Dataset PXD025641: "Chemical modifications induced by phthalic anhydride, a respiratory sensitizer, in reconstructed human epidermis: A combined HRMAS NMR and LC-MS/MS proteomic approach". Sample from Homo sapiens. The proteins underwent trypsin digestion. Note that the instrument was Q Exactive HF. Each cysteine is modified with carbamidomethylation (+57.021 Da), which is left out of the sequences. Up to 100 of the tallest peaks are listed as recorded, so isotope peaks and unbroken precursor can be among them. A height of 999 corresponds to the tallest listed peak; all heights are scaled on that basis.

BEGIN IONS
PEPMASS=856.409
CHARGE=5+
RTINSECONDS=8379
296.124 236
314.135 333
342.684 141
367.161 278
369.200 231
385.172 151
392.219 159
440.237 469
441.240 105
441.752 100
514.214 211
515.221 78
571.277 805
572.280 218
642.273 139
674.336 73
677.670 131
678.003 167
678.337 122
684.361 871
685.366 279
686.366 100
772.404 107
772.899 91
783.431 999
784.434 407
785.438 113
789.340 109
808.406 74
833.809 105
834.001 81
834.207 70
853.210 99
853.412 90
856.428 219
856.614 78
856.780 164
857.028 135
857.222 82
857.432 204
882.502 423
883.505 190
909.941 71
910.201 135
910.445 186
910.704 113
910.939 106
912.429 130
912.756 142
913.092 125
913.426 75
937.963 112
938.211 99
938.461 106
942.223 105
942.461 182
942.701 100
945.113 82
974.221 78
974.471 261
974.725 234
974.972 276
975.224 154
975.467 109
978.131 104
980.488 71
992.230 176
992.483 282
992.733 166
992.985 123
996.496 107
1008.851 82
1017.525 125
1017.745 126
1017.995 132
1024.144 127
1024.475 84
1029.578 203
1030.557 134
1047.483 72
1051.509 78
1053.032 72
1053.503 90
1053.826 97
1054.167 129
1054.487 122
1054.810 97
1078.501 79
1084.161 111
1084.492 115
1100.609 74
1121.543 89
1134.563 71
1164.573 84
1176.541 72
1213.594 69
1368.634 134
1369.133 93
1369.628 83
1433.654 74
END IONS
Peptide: DPTAEQFQEELEKFQQAIDSREDPVSCAFVVLMAHGR
Estimated probability: 99%
Modifications: only the fixed ones; Calculated monoisotopic mass: 4277.0158 Da; Intensity explained: 54%; Cleavages seen: 17 of 36; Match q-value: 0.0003; Order not shown by the fragments: D1-T3, Q8-D19, S20-D23, P24-V25, S26-C27, H35-G36
Marked peaks: 783.431 [y7]; 684.361 [y6]; 571.277 [y5]; 440.237 [y4]; 882.502 [y8]; 784.434 [y7 M+1]; 314.135 [b3]; 685.366 [y6 M+1]; 367.161 [b4-H2O]; 296.124 [b3-H2O]; 369.200 [y3]; 572.280 [y5 M+1]; 514.214 [b5]; 1029.578 [y9]; 883.505 [y8 M+1]; 678.003 [y18+++ M+1]; 392.219 [y7++]; 385.172 [b4]; 912.756 [b23+++ M+1]; 342.684 [y6++]; 642.273 [b6]; 1368.634 [b36+++]; 677.670 [y18+++]; 912.429 [b23+++]; 913.092 [b23+++ M+2]; 678.337 [y18+++ M+2]; 785.438 [y7 M+2]; 789.340 [b7]; 772.404 [y14++]; 441.240 [y4 M+1]; 441.752 [y8++]; 686.366 [y6 M+2]; 772.899 [y14++ M+1]; 1121.543 [y20-NH3++]; 515.221 [b5 M+1]; 913.426 [b23+++ M+3]; 1100.609 [y10]; 674.336 [y12++]